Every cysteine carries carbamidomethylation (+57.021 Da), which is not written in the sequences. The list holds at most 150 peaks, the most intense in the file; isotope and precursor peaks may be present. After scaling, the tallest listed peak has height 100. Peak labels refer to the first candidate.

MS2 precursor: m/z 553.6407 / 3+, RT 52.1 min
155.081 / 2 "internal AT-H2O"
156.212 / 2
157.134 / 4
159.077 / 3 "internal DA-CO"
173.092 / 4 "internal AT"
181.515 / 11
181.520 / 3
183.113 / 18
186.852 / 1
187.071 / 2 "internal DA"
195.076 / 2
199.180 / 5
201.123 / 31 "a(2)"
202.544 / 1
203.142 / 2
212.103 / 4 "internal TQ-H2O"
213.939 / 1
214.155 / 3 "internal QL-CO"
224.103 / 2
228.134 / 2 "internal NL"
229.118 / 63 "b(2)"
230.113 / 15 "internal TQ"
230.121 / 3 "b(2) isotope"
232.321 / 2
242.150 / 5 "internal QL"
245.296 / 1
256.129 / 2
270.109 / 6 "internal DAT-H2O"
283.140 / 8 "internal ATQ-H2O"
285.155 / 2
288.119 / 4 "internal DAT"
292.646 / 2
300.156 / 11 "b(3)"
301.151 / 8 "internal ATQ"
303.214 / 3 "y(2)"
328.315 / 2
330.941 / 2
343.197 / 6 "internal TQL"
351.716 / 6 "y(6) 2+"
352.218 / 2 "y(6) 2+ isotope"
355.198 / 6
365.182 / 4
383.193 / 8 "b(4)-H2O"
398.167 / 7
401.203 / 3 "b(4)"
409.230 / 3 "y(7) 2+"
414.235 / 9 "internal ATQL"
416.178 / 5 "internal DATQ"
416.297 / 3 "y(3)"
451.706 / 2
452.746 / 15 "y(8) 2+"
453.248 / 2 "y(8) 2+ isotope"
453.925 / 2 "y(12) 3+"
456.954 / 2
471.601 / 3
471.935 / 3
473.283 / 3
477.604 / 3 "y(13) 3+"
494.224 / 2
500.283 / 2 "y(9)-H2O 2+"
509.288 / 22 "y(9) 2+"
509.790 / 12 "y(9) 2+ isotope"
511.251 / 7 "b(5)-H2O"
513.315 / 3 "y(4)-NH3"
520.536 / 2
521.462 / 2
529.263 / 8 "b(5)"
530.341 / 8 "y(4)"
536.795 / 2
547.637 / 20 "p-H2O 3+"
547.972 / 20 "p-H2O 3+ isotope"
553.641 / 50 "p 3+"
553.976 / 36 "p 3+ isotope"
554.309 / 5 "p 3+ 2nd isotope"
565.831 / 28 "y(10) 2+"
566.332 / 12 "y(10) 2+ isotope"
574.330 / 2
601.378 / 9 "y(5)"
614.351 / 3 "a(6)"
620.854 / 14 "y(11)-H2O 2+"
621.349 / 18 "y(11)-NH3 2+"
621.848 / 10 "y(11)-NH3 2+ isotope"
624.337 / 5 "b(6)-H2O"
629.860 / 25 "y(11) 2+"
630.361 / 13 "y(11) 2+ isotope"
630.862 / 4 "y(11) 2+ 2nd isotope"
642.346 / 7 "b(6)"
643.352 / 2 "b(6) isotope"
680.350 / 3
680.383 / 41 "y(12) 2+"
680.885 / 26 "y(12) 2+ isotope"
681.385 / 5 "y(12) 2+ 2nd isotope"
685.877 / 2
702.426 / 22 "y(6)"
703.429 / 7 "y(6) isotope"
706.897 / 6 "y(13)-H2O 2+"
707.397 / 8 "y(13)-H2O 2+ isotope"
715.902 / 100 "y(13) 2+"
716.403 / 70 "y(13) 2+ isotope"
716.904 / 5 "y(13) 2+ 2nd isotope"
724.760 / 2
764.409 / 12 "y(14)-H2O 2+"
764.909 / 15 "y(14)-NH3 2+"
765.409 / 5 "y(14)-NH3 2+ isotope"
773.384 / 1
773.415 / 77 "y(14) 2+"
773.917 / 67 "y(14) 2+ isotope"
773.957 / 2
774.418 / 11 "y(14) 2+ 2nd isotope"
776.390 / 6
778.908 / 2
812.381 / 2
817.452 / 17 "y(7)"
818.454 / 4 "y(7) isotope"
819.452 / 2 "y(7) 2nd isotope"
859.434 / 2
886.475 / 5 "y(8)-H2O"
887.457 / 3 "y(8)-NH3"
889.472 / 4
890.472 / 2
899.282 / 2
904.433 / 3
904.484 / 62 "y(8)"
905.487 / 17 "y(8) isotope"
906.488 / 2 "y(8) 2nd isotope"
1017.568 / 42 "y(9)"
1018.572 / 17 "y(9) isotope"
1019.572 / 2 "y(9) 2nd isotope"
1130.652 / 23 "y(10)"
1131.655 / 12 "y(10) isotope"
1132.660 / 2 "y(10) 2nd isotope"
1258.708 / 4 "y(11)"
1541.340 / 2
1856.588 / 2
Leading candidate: LDATQLLSDTANLRK - 0.99
Mods: none | Theoretical neutral mass: 1657.8999 Da | Mass error: +0.2 ppm | Backbone bonds with an ion: 13 of 14 | Protein: FAS1 domain-containing protein (CHLRE_12g492600v5, A8JDR9) | Location: 377-391 | Observed mass: 1657.900 Da | Stretches of unproven order: R14-K15

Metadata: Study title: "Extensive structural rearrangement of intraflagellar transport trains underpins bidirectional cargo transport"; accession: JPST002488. This sample is of Chlamydomonas reinhardtii origin. Recorded for this sample: strain: CC-4422 (dhc1b-3, mt+); genotype: dhc1b-3 temperature-sensitive dynein-2 heavy chain mutant; material: cilia; treatment: 34 °C for 10 hours, in situ DSSO cross-linking; medium: Tris-acetate-phosphate (TAP); extract: DSSO cross-linked peptides, size exclusion chromatography fraction; fraction: SEC C4. Proteolytic enzyme: trypsin. Instrument: Orbitrap Eclipse.